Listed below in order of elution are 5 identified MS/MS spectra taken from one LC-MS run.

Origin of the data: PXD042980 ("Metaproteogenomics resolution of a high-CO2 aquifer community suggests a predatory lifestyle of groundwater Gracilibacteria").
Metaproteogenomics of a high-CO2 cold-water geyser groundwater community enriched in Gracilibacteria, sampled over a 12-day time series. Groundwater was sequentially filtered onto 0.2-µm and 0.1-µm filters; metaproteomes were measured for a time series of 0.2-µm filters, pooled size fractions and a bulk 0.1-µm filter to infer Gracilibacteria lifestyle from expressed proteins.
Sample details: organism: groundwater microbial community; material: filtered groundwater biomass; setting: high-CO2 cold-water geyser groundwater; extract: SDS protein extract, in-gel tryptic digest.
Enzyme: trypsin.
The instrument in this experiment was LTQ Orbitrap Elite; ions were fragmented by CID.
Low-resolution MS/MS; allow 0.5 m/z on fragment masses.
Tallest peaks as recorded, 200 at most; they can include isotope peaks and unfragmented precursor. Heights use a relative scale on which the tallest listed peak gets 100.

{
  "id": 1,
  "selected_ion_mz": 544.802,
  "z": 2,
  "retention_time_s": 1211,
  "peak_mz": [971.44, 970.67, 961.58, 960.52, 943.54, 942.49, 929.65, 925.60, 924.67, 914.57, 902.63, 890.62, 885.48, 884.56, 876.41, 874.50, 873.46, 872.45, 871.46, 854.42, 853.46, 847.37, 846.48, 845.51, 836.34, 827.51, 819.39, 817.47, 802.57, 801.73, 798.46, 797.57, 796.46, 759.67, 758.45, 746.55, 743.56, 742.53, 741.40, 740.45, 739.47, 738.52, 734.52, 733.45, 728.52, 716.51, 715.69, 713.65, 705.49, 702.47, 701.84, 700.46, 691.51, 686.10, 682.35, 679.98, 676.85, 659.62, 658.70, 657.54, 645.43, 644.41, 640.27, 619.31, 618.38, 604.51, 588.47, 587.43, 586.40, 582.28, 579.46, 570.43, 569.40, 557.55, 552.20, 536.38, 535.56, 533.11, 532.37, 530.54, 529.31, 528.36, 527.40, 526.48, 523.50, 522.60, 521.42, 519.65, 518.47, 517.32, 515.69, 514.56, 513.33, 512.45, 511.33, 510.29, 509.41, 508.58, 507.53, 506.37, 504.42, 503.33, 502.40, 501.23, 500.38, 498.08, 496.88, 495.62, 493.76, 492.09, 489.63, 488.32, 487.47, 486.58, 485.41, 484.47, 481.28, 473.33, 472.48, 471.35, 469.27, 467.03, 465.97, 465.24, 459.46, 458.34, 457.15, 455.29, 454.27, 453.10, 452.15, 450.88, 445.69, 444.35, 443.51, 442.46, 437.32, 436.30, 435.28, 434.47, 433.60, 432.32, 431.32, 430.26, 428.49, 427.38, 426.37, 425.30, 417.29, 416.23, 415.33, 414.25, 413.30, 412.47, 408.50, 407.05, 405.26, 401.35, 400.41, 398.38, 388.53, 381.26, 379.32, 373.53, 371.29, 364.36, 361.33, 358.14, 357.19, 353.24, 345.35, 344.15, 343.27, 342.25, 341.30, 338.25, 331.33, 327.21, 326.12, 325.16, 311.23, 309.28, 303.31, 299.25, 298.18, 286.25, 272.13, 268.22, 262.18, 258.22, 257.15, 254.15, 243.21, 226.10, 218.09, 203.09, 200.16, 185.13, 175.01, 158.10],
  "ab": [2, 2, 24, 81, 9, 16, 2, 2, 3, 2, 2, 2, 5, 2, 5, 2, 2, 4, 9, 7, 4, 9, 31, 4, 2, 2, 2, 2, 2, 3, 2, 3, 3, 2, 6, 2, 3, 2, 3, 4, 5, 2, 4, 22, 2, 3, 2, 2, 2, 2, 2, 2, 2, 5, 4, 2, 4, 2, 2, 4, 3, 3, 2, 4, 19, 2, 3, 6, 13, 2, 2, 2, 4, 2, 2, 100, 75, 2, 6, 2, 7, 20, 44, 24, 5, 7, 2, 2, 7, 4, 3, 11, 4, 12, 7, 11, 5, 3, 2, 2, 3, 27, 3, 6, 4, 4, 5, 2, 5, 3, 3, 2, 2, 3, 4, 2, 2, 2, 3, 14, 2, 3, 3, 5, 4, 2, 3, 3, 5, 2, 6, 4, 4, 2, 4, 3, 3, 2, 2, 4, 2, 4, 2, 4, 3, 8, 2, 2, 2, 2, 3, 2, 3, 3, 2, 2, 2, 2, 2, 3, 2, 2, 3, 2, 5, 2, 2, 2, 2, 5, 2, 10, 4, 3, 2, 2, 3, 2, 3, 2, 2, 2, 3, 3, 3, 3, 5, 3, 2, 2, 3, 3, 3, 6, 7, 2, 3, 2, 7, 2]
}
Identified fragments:
ion	m/z
y2	218.09
y3	331.33
y4	432.32
y5	503.33
y6	618.38
y7	733.45
y8	846.48
y9	960.52
b2	243.21
b4	471.35
b5	586.40
b7	758.45
b8	871.46
b9	942.49
b2-NH3	226.10
b3-H2O	338.25
b4-NH3	454.27
b8-H2O	853.46
b8-NH3	854.42
prec-H2O^2	535.56
b4+i	472.48
y5+i	504.42
b5+i	587.43
y6+i	619.31
y7+i	734.52
y8+i	847.37
b8+i	872.45
y9+i	961.58
Proposed sequence: KNLDDATIAK
Certainty: 0.99
Other possibilities: -
Mods: none
Calculated mass: 1087.5873 Da
Share of listed intensity explained: 36%
Bond coverage: 9 of 9
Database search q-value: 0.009

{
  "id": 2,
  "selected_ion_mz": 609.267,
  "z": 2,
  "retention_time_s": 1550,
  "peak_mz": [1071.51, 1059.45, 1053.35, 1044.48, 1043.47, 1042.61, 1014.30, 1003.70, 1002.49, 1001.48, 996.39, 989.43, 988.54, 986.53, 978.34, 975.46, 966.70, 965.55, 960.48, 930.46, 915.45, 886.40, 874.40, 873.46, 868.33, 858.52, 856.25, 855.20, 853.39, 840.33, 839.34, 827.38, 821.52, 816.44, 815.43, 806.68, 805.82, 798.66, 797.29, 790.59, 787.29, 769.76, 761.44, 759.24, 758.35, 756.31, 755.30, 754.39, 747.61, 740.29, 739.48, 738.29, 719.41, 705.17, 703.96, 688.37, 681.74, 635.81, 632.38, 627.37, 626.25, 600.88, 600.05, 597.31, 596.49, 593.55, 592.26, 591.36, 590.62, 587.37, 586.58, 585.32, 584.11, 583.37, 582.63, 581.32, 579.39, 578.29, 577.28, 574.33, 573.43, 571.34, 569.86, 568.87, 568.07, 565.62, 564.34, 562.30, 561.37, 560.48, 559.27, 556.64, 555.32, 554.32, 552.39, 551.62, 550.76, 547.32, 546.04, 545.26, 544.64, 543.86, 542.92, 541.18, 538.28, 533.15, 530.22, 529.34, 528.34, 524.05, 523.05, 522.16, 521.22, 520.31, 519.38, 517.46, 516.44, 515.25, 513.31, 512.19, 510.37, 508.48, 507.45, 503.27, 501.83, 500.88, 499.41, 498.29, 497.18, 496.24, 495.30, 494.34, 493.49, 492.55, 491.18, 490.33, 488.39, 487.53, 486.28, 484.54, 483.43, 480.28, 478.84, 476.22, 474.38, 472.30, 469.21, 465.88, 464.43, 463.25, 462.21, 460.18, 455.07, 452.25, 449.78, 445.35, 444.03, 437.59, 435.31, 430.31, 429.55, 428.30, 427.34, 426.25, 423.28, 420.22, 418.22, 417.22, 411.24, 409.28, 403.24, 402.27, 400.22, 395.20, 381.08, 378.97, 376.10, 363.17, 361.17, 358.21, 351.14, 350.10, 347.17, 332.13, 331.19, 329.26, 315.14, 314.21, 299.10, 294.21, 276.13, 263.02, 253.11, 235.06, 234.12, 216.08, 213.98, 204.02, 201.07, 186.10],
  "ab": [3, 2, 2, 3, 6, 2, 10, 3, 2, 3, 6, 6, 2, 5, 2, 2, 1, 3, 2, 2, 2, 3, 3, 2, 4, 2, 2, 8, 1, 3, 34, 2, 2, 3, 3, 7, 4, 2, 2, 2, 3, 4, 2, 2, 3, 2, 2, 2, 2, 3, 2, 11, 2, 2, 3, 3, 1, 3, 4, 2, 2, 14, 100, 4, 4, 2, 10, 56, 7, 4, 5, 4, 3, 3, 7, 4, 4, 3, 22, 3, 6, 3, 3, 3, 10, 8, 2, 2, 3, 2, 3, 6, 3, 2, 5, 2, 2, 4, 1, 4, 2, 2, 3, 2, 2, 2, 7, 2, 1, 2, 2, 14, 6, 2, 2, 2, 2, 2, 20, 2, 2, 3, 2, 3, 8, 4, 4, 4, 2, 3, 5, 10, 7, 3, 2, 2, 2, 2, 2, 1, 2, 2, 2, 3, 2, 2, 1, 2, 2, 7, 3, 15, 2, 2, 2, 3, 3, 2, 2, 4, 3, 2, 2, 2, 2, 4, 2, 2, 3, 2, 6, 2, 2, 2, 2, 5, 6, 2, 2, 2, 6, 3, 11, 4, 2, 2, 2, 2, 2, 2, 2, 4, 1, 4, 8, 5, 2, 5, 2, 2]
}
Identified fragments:
ion	m/z
y2	204.02
y3	332.13
y4	403.24
y5	460.18
y6	591.36
y7	738.29
y8	839.34
y9^2	501.83
y10	1059.45
b3	216.08
b5	480.28
b7	758.35
b9	886.40
b10	1014.30
y2-H2O	186.10
y3-NH3	315.14
b5-H2O	462.21
b7-H2O	740.29
b9-H2O	868.33
b10-H2O	996.39
b11-H2O	1053.35
a4	351.14
prec-H2O^2	600.05
y6+i	592.26
y7+i	739.48
b7+i	759.24
y8+i	840.33
Proposed sequence: ASGYTM[Oxidation]MGAQGK
Certainty: 0.95
Other possibilities: -
Mods: oxidation on M6
Calculated mass: 1216.5216 Da
Share of listed intensity explained: 35%
Bond coverage: 9 of 11
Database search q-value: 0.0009

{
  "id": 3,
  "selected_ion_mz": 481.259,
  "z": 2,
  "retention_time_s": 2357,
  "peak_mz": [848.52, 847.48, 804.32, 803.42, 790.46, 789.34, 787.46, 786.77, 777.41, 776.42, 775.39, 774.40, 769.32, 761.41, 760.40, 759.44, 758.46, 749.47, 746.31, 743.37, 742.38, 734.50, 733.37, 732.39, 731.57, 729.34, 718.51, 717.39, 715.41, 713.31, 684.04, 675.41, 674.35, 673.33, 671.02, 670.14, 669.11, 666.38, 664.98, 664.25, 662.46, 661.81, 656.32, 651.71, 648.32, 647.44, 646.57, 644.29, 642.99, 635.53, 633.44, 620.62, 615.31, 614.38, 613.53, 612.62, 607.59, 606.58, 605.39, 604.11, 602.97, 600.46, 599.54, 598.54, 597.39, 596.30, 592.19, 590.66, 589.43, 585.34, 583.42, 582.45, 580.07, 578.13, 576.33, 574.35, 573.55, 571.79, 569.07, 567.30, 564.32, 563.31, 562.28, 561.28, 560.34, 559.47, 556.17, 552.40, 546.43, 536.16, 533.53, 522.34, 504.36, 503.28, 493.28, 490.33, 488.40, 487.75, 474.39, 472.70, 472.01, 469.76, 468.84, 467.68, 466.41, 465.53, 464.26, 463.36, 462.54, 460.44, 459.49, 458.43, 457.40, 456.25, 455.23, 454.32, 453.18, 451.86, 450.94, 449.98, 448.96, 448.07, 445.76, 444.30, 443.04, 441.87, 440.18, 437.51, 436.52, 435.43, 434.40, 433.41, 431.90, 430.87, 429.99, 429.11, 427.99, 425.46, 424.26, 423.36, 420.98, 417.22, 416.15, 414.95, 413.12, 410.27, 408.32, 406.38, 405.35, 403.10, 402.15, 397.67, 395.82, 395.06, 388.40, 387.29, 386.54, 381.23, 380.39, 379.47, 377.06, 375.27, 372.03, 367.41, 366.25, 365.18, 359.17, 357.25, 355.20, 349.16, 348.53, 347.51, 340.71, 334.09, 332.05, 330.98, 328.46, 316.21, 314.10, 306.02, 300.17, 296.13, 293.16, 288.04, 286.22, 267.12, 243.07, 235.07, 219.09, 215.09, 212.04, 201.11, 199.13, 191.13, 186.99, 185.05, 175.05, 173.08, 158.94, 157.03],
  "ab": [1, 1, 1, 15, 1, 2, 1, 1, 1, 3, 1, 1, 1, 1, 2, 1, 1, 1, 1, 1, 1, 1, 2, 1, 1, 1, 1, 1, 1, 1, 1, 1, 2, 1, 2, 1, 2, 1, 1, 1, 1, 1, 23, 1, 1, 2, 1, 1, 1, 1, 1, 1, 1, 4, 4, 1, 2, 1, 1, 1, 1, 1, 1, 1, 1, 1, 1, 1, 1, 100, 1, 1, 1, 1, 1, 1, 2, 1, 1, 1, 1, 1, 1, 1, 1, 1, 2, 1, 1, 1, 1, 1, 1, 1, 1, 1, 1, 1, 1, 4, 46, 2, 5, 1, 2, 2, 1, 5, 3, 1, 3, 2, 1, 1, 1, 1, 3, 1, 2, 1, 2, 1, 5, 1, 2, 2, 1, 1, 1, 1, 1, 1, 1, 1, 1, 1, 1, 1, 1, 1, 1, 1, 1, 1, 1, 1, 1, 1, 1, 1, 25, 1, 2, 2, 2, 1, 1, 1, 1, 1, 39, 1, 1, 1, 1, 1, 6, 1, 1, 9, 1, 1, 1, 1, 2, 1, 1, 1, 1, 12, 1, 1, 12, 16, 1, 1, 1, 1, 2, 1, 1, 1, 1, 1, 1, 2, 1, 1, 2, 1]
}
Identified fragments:
ion	m/z
y5	585.34
y5^2	293.16
y6	656.32
y7	803.42
y7^2	402.15
y8^2	445.76
b2	158.94
b3	306.02
b4	377.06
b7	674.35
a4	349.16
y2 or b3-H2O	288.04
prec-H2O^2	472.01
b7+i	675.41
y7+i	804.32
Proposed sequence: ASFAPEALR
Certainty: 0.95
Other possibilities: -
Mods: none
Calculated mass: 960.5029 Da
Share of listed intensity explained: 59%
Bond coverage: 5 of 8
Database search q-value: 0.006

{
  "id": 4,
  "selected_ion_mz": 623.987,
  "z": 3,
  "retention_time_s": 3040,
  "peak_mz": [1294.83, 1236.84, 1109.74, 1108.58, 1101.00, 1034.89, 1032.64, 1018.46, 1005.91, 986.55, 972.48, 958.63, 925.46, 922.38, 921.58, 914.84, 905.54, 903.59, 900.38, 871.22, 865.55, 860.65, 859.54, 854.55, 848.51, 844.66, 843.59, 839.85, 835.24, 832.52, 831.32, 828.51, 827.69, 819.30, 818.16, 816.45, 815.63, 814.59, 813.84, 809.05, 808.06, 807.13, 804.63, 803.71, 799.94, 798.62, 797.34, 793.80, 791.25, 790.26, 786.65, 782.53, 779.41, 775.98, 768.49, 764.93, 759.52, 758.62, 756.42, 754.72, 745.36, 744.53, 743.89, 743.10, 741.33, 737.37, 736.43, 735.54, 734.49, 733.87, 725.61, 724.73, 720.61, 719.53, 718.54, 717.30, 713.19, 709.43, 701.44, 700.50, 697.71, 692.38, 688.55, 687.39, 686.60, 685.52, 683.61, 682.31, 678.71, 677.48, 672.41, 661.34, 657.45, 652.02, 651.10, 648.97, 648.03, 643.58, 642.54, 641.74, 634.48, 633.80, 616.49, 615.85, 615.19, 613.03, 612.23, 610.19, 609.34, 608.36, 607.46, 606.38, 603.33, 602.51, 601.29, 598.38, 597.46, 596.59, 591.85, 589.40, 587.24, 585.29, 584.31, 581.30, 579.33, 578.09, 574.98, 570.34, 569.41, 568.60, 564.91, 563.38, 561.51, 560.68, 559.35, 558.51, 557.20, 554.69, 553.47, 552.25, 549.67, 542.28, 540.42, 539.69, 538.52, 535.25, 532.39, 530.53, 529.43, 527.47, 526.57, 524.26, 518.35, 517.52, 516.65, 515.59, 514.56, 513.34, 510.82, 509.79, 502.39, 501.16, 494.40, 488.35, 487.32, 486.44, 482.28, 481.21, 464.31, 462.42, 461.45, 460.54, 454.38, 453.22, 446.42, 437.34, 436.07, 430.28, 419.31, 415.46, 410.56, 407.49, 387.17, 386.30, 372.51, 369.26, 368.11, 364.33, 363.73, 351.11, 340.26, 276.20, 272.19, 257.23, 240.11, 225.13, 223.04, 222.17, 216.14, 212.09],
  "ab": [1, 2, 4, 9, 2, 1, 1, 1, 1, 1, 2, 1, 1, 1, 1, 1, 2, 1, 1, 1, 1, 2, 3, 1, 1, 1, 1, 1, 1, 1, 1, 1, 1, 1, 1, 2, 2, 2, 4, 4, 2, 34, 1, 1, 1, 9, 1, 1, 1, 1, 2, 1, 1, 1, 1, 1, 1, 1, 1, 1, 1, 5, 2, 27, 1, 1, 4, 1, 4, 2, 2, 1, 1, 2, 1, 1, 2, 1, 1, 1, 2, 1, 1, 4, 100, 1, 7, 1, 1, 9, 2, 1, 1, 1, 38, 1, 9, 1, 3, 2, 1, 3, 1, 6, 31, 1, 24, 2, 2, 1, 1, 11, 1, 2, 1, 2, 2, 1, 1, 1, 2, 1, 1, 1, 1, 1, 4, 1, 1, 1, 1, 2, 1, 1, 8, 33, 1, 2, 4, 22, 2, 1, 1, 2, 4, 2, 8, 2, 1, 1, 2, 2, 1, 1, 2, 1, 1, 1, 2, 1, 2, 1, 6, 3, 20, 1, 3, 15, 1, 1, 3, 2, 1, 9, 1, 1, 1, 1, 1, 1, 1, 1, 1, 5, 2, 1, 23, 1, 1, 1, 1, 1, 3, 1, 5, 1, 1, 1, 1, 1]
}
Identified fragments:
ion	m/z
y2	272.19
y4	487.32
y5	558.51
y6	744.53
y7	859.54
y8^2	494.40
y10^2	615.19
y11^2	651.10
y12^2	686.60
y14^2	807.13
y10-H2O^2	606.38
y12-H2O^2	677.48
b2-H2O	240.11
b4-H2O	481.21
b5-H2O	552.25
b7-H2O	736.43
b10-H2O	1108.58
b11-H2O^2	648.03
b13^2 or y13^2	743.10
y4+i	488.35
y5+i	559.35
b7-H2O+i	737.37
y6+i	745.36
y7+i	860.65
b10-H2O+i	1109.74
Proposed sequence: QEQIAALEKDWATNPR
Certainty: 0.99
Other possibilities: -
Mods: none
Calculated mass: 1868.9381 Da
Share of listed intensity explained: 56%
Bond coverage: 10 of 15
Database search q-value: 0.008

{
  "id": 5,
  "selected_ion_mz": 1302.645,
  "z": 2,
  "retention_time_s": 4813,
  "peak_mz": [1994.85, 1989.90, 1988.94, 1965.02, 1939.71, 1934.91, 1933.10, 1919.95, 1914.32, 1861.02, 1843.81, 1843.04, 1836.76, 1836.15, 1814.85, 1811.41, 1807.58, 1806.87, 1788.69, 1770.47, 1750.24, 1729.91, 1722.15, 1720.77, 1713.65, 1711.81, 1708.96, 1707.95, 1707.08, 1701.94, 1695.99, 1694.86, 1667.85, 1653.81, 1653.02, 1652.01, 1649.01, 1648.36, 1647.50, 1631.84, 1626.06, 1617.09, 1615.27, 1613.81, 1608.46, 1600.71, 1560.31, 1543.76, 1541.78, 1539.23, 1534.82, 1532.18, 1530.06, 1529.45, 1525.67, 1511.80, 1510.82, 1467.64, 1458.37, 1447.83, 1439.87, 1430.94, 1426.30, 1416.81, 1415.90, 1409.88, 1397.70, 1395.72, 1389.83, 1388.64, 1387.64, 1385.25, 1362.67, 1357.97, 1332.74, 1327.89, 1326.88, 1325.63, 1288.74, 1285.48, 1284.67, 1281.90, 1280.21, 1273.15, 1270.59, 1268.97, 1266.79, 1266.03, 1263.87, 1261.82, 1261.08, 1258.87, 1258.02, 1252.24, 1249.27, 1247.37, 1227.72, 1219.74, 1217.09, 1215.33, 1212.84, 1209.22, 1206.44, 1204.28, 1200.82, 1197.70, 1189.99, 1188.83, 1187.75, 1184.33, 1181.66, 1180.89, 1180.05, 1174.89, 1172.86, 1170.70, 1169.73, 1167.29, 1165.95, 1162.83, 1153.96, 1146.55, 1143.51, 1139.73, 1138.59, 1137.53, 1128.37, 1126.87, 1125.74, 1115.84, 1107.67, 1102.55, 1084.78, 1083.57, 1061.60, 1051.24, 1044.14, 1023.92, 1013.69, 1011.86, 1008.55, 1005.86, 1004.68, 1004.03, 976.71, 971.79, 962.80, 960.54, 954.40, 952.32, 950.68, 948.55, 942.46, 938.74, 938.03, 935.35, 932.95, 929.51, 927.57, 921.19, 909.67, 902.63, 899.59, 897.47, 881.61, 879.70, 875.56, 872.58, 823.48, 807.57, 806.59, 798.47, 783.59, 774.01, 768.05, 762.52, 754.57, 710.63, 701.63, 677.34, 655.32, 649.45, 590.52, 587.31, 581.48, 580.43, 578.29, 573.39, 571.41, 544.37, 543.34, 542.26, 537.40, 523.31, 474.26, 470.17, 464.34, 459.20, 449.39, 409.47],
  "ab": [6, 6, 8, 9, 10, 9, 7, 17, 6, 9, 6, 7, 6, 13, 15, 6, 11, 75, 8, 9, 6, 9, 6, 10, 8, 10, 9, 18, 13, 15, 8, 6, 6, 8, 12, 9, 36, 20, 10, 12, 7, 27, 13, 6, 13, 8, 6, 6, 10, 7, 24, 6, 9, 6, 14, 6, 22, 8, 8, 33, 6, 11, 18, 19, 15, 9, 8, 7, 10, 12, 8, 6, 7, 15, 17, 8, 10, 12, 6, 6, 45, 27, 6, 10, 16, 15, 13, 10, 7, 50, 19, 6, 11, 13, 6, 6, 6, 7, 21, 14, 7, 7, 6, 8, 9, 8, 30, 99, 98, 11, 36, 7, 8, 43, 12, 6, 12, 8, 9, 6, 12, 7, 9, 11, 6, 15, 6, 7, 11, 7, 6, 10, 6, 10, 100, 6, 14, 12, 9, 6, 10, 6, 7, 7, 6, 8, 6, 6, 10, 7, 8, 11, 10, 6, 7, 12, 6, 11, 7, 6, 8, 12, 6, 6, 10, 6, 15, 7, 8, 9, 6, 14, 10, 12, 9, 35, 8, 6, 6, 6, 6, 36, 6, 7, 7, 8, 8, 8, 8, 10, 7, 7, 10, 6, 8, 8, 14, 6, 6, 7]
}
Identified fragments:
ion	m/z
y4	464.34
y5	578.29
y6	649.45
y7	762.52
y8	875.56
y9	1004.68
y10	1061.60
y11	1174.89
y12	1261.82
y13	1332.74
y14	1447.83
y15	1534.82
y15^2	768.05
y16	1649.01
y18	1806.87
y19	1919.95
y24^2	1181.66
b8	798.47
b16	1543.76
b18	1729.91
b19	1843.04
y16-NH3	1631.84
b5-H2O	523.31
b6-H2O	580.43
b12-H2O	1139.73
b14-H2O	1325.63
b18-H2O	1711.81
y17-H2O or a18	1701.94
y9+i	1005.86
Proposed sequence: EIAQVGSISANSDASIGEIIANAMDK
Certainty: 0.99
Other possibilities: -
Mods: none
Calculated mass: 2603.2749 Da
Share of listed intensity explained: 27%
Bond coverage: 16 of 25
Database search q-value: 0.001